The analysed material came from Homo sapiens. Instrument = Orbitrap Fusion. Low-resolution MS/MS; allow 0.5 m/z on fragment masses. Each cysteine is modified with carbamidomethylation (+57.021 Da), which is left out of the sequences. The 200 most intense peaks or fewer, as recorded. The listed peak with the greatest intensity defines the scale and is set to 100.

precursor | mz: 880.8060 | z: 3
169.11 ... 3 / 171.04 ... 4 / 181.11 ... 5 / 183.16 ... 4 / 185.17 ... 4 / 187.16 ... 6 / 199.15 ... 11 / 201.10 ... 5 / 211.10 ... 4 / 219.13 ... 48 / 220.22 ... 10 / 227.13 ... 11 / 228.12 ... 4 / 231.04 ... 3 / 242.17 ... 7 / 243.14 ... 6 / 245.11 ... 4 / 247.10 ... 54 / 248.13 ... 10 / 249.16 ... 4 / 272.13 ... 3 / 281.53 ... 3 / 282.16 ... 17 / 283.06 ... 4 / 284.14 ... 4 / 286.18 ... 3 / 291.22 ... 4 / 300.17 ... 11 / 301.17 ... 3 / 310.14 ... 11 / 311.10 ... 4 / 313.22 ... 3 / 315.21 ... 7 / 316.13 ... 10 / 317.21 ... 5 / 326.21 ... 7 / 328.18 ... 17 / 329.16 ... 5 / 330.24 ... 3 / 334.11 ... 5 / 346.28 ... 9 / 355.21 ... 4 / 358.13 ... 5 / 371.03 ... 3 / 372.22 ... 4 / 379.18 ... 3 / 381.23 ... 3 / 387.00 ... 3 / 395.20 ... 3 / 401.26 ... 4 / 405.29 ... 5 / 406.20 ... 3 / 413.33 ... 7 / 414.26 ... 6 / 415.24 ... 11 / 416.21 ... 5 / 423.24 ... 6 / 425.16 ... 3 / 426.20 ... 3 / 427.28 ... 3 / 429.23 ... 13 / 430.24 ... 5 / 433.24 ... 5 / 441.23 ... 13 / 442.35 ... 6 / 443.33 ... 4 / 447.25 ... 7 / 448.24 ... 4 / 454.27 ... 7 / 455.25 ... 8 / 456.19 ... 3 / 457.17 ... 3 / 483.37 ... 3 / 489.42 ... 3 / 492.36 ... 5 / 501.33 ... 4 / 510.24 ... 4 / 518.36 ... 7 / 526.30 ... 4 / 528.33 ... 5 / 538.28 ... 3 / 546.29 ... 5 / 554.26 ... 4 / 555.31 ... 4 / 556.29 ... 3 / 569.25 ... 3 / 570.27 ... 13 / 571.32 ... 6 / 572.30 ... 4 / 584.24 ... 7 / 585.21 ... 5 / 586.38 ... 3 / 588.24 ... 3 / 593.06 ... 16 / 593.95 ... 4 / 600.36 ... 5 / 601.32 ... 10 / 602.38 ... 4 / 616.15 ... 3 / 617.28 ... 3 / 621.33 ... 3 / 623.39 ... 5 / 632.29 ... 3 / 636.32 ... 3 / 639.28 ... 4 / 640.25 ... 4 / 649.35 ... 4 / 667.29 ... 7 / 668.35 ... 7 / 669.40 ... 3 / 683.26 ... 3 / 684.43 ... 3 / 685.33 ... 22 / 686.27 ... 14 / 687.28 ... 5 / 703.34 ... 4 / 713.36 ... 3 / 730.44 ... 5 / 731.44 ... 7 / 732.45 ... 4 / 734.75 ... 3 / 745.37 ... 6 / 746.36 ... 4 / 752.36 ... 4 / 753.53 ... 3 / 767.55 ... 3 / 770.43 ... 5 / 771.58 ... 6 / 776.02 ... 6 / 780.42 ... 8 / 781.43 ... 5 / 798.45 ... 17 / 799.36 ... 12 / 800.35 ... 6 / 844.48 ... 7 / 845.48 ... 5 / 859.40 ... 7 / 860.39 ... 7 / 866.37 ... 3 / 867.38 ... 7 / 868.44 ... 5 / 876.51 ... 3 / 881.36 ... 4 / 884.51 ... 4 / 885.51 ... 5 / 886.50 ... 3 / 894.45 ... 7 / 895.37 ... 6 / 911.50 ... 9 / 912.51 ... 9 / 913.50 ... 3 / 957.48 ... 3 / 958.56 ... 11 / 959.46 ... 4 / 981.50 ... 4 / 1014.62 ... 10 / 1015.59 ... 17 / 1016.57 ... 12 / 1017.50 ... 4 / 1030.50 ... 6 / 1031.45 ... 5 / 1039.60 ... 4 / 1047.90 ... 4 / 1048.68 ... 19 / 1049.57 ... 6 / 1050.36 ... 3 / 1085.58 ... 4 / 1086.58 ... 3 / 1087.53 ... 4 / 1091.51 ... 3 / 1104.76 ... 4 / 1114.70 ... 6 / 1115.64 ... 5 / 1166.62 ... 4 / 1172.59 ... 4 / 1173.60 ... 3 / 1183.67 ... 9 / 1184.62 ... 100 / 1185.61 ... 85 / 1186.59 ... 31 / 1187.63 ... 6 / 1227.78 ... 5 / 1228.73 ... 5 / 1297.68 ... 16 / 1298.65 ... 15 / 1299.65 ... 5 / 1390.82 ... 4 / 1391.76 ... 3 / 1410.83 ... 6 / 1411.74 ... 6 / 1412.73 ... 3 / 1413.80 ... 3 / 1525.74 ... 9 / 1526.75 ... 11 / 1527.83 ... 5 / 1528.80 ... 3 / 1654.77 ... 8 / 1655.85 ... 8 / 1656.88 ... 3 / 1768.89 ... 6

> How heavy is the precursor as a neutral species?
Evaluating 3 × (m/z − 1.00728) gives 2639.396 Da.

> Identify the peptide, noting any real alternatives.
VFVSLPTELEDLIPEVEEFYK(+8.01)K(+8.01)
Confidence: confident
Alternative assignments: nothing close

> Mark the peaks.
y2 +K(+8.01)K(+8.01) (291.22), y3 +Y (454.27), y4 +F (601.32), y5 +E (730.44), y6 +E (859.40), y7 +V (958.56), y8 +E (1087.53), y9 +P (1184.62), y9++ (593.06), y10 +I (1297.68), y11 +L (1410.83), y12 +D (1525.74), y13 +E (1654.77), b2 +VF (247.10), b3 +V (346.28), b4 +S (433.24), b5 +L (546.29), b3-H2O (328.18), b4-H2O (415.24), a2 (219.13), y4 13C (602.38), y7 13C (959.46), y9 13C (1185.61), y10 13C (1298.65), y11 13C (1411.74), y13 13C (1655.85)

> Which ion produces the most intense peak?
m/z 1184.62, ion y9, the last 9 residues (PEVEEFYKK), charge 1+.

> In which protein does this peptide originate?
Cullin-5 (CUL5, Q93034), residues 543 to 564.